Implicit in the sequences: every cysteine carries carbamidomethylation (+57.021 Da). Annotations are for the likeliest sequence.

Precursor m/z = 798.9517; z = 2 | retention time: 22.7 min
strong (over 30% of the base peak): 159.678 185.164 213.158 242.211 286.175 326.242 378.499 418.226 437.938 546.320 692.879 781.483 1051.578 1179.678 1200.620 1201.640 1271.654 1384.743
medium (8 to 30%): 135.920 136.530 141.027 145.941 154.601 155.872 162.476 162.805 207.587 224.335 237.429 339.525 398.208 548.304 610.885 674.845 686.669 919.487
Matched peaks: no assignments
Peptide: unknown
Precursor neutral mass: 1595.889 Da

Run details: The sample derives from Flavobacterium johnsoniae UW101. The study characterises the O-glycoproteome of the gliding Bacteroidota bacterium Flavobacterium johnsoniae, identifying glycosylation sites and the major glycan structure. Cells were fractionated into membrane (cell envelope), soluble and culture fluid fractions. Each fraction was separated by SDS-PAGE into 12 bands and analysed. Conditions of this sample: strain: UW101; material: soluble fraction; extract: SDS-PAGE gel bands, trypsin digest. The proteins were cleaved with trypsin. Data were collected on Orbitrap Fusion Lumos.